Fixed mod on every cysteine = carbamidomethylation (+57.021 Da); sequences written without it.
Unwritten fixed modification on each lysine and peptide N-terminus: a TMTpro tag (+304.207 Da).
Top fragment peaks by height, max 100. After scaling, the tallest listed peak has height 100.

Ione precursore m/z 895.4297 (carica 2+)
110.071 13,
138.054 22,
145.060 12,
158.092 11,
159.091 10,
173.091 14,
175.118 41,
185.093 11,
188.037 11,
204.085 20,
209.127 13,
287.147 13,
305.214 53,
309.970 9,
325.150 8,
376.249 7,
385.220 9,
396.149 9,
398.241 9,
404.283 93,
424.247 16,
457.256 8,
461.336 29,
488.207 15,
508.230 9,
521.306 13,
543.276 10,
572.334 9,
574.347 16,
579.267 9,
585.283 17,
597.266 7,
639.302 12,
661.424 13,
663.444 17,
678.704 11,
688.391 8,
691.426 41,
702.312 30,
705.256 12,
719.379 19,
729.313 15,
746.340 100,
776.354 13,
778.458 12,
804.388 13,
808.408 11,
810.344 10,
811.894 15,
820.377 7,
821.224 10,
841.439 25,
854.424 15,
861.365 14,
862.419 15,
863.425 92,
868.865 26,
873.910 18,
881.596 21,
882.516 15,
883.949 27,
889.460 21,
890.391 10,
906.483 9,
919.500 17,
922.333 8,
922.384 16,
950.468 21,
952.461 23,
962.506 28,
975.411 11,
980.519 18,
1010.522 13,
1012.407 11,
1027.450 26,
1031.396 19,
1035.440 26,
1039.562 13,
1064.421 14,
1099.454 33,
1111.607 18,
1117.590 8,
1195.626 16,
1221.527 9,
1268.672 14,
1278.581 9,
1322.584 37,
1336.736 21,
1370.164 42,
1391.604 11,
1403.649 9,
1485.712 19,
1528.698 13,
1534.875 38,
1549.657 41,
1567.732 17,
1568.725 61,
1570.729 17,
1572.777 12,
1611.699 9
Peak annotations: 175.12: y1 +R; 810.34: y7; 1012.41: y9 +SD; 1099.45: y10 +S; 404.28: b1 +V; 691.43: b4 +TSV; 778.46: b5 +S; 980.52: b7 +SD; 1195.63: b9 +SQ; 158.09: y1-17; 746.34: y7-64; 861.37: y8-64; 1035.44: y10-64; 1221.53: y12-64; 1322.58: y13-64; 574.35: b3-18; 962.51: b7-18; 305.21: tag ion
Possible sequences:
* VTSVSSDSQTGM(+15.99)DR, probable
Mods: oxidation on M12
Explained intensity: 29%
Bonds covered: 6 of 13
Observed mass: 1788.845 Da
Order not fixed by the main ion series: T2-V4, S6-D7, S8-Q9, T10-D13

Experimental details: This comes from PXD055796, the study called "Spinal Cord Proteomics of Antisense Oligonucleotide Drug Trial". The biological material was derived from Homo sapiens. Experimental condition: run type: fraction series; material: spinal cord tissue; extract: high-pH reversed-phase peptide fraction; fraction: 49. Digestion was done with trypsin. Acquisition: HCD on Orbitrap Astral.